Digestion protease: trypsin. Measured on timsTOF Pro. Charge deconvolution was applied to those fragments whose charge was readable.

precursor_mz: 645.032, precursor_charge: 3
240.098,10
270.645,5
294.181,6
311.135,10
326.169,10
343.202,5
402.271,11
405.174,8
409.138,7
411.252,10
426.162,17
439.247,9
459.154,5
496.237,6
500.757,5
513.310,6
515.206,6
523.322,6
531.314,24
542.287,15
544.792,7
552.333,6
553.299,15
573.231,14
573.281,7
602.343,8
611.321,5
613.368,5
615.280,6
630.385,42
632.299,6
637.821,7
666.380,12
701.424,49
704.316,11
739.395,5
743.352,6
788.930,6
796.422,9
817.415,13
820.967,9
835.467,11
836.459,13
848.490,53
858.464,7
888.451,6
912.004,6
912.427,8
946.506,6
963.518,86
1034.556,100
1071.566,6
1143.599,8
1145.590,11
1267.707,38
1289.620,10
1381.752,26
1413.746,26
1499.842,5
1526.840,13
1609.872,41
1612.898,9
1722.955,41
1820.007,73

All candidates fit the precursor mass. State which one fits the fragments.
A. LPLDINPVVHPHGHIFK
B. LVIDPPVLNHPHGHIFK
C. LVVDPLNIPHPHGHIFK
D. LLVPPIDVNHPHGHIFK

Which one? A, LPLDINPVVHPHGHIFK. Matched b and y ions per candidate: 12 for A, 4 for B, 4 for C and 5 for D.

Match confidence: 99%
Assigned peaks: y16+ 1820.007 | y15+ 1722.955 | y14+ 1609.872 | y11+ 1267.707 | y12+ 1381.752 | internal PHGHI 542.287 | internal PLDIN 553.299 | b14+ 1526.840 | b6+ 666.380 | y7+ 835.467 | internal PLD 326.169 | y14-H2O++ 796.422 | b4+ 439.247 | b5+ 552.333 | y9+ 1071.566 | y2+ 294.181 | y13-NH3++ 739.395